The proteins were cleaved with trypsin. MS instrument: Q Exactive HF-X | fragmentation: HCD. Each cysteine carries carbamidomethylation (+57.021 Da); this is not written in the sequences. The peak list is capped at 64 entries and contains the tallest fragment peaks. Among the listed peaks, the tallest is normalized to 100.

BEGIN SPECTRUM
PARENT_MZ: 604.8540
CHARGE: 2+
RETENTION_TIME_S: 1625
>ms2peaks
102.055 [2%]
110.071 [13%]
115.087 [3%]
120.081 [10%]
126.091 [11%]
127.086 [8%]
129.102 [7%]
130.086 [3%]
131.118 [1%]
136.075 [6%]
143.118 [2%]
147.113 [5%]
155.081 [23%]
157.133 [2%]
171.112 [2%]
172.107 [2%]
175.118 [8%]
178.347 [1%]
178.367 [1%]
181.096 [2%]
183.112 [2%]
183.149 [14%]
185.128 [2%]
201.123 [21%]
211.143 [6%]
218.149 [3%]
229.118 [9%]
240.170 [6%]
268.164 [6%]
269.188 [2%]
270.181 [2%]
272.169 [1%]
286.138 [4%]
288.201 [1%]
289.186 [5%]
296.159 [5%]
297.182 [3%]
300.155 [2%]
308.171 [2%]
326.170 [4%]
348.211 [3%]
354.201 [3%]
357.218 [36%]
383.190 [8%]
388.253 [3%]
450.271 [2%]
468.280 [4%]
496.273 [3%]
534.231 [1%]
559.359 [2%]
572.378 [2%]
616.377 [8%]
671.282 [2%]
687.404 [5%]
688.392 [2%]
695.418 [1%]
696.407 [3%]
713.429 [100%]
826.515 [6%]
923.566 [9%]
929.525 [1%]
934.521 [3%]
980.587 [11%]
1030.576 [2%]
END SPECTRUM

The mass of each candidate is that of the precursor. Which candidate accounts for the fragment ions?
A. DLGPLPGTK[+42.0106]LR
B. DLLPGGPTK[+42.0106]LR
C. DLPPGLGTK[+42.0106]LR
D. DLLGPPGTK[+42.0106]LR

Answer: A
The number of matched b and y ions is 13 for A, 8 for B, 7 for C and 9 for D.

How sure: 99%
Assigned peaks: y1+ 175.118; y2+ 288.201; y4+ 559.359; y5+ 616.377; y6+ 713.429; y6++ 357.218; y7+ 826.515; y8+ 923.566; y9+ 980.587; b2+ 229.118; b3+ 286.138; b4+ 383.190; b5+ 496.273; y6-H2O+ 695.418; y6-NH3+ 696.407; y6-H2O++ 348.211; a2+ 201.123; a5+ 468.280; int GP-CO 127.086; int GP 155.081; int LG 171.112; int PL-CO 183.149; int PL 211.143; int LGP 268.164; immonium K(ac)-NH3 126.091; immonium K(ac) 143.118